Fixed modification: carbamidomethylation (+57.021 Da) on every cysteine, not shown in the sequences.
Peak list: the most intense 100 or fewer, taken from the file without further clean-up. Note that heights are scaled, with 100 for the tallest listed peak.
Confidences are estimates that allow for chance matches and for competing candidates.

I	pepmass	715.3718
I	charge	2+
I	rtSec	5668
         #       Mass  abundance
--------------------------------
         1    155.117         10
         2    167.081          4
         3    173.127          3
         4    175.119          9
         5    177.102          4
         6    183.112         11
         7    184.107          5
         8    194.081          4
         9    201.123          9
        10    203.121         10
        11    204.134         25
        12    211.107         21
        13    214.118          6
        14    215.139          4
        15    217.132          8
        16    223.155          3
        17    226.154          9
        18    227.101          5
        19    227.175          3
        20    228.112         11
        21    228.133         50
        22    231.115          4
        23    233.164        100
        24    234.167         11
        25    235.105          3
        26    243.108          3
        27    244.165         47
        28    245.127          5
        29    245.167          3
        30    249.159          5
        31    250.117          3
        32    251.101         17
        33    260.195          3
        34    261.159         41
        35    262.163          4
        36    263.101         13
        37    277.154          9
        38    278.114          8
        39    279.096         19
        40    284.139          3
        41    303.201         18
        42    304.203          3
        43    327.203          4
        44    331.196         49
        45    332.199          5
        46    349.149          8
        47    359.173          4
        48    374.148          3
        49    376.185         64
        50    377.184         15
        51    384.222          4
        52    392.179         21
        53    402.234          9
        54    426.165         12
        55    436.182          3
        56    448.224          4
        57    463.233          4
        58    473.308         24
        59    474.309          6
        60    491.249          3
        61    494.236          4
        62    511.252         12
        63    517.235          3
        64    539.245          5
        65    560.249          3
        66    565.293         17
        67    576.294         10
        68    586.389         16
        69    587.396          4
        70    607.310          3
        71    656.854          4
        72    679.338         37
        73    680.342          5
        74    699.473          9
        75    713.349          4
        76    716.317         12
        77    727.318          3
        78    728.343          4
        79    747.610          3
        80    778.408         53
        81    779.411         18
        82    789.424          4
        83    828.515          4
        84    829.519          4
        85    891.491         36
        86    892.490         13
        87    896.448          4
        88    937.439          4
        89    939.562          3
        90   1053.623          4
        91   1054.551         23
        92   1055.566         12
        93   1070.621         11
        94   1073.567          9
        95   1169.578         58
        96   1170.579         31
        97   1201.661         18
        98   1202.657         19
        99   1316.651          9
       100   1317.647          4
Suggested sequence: no confident match

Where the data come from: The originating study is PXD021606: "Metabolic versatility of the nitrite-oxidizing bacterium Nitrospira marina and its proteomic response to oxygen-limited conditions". The sample comes from Nitrospira marina Nb-295. The protease here was trypsin. Data were collected on Q Exactive.